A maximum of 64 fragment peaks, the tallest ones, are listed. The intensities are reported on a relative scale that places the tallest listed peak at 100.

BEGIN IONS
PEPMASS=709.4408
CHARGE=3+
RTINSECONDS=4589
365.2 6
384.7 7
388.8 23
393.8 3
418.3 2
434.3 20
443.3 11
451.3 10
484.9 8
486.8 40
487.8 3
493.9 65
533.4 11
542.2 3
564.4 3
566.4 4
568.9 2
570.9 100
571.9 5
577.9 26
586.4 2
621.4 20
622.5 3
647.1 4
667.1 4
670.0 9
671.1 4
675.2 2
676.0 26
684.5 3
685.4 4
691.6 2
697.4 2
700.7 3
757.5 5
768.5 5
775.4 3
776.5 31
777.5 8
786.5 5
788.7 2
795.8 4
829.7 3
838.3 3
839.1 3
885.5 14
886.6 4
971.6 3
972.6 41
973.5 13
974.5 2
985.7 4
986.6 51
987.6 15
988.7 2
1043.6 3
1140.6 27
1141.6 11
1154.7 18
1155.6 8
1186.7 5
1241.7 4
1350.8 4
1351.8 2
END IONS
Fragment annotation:
y4²⁺: 388.8
b1: 418.3
y1-NH3 or b6-H2O²⁺: 434.3
b6²⁺: 443.3
y1: 451.3
b7-H2O²⁺: 484.9
y6²⁺: 486.8
b7²⁺: 493.9
b8-H2O²⁺: 533.4
y2: 564.4
y8²⁺: 570.9
b9²⁺: 577.9
b3: 586.4
y9²⁺: 621.4
b11²⁺: 676.0
b4: 685.4
b5-H2O: 768.5
y4: 776.5
y4 13C: 777.5
b5: 786.5
b6: 885.5
b6 13C: 886.6
y6: 972.6
y6 13C: 973.5
b7: 986.6
b7 13C: 987.6
y7: 1043.6
y8: 1140.6
y8 13C: 1141.6
b9: 1154.7
b9 13C: 1155.6
y9: 1241.7
b11: 1350.8
b11 13C: 1351.8
Possible sequences:
1) [+304.2071]-LPAVTVTPAPVPDIK[+304.2071], 0.99
Modifications: a TMTpro tag on the N-terminus and a TMTpro tag on K15 | Formula: C87[13C]14H170N18[15N]4O26 | Calculated mass: 2125.3008 Da | Backbone bonds with an ion: 11 of 14 | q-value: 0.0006 | Residues the ladder does not order: P2-A3, P10-V11, P12-D13

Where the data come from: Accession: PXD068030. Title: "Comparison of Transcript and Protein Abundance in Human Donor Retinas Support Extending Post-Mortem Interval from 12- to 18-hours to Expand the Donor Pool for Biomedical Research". The sample was obtained from Homo sapiens. The peptides come from proteins digested with trypsin. MS instrument: Orbitrap Eclipse | fragmentation: CID. Fragment m/z values are accurate only to about 0.5.